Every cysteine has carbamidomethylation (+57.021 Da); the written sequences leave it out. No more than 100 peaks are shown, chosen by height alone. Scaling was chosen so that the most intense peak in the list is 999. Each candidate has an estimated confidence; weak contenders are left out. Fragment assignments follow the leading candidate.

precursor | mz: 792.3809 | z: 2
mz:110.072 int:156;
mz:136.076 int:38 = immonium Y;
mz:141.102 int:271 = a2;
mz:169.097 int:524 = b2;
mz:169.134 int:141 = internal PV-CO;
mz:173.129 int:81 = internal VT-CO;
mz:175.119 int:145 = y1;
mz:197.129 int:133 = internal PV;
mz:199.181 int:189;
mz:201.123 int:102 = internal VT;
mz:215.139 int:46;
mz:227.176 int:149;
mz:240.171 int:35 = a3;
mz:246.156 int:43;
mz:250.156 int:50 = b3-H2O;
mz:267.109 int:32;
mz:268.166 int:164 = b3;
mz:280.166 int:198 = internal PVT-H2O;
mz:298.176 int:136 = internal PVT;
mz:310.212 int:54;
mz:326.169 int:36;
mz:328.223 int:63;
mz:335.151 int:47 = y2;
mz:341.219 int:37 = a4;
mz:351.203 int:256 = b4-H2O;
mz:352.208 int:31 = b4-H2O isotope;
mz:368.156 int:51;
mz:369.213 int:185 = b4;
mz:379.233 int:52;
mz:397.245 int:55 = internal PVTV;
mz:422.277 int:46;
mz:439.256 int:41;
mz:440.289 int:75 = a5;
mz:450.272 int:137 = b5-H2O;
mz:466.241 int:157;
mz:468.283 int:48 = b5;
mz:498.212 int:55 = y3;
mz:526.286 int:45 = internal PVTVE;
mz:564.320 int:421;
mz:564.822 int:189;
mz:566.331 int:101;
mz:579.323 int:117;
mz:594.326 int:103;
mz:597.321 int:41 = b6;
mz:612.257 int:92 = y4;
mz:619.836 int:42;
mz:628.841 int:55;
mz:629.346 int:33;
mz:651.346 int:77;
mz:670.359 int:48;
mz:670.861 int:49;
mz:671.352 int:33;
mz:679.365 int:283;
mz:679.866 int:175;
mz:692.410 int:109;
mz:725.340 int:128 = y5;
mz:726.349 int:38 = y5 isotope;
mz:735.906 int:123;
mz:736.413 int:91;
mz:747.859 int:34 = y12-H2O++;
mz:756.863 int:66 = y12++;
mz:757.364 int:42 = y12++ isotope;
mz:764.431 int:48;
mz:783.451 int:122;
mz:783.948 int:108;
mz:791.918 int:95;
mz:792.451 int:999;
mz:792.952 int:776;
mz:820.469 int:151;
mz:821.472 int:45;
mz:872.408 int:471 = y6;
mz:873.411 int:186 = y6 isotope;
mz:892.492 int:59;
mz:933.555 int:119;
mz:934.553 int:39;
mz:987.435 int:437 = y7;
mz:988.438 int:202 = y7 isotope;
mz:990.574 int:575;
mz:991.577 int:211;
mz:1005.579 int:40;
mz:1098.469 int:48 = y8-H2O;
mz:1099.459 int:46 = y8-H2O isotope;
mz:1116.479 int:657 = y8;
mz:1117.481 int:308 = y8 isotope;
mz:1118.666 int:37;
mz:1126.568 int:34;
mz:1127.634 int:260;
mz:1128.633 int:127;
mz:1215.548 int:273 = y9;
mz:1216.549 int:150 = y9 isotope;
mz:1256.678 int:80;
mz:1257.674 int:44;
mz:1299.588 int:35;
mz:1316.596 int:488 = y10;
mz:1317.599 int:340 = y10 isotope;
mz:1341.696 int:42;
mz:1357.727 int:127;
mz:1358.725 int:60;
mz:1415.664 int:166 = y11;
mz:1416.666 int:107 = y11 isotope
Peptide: APVTVEN[Deamidated]FLNYCR
Est. probability: 99%
Mods: deamidation on N7
Molecular formula: C70H106N18O22S
Mass error: +1.4 ppm
Bond coverage: 12 of 12
Source protein: Peptidyl-prolyl cis-trans isomerase (ppiB, A0A6L9JPU9)
Taxon: Photorhabdus laumondii
Measured neutral mass: 1582.747 Da
Stretches of unproven order: none

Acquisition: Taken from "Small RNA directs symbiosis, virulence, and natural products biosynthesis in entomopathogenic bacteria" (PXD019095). The analysed material came from Photorhabdus laumondii. Protein digestion was performed with trypsin. The peptides were measured on Q Exactive.